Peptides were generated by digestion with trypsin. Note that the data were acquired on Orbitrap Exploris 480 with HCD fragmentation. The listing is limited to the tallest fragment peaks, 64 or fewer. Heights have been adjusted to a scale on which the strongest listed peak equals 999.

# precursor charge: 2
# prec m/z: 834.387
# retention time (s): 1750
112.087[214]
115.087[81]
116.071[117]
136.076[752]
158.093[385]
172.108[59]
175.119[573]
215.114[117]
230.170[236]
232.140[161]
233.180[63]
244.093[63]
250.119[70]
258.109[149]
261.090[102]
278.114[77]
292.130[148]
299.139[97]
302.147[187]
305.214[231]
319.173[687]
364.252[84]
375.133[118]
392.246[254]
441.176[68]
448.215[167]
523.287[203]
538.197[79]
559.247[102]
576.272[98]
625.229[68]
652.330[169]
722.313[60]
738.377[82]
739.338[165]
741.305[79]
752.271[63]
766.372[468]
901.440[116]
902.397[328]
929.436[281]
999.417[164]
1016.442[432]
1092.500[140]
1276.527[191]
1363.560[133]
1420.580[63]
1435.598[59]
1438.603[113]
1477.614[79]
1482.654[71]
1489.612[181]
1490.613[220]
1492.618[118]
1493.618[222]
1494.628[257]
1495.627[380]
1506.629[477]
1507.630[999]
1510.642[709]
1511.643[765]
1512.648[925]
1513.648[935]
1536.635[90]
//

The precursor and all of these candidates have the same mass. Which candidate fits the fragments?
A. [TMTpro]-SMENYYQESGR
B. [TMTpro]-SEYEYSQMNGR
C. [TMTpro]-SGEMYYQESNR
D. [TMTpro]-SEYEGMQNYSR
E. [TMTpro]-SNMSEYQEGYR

Option A, [TMTpro]-SMENYYQESGR.

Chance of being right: 99%
Peak assignments:
112.087 Imm-R-NH3
136.076 Imm-Y
158.093 y1-NH3
175.119 y1
215.114 y2-NH3
232.140 y2
244.093 internal-EN
250.119 internal-NY-CO
258.109 internal-QE
261.090 internal-ME
278.114 internal-NY
292.130 internal-YQ
302.147 y3-NH3
305.214 intact tag
319.173 y3
364.252 a1
375.133 internal-MEN
392.246 b1
441.176 internal-NYY
448.215 y4
523.287 b2
538.197 internal-MENY
559.247 y5-NH3
576.272 y5
652.330 b3
722.313 y6-NH3
738.377 a4
739.338 y6
766.372 b4
901.440 a5
902.397 y7
929.436 b5
999.417 y8-NH3
1016.442 y8
1092.500 b6
1276.527 y10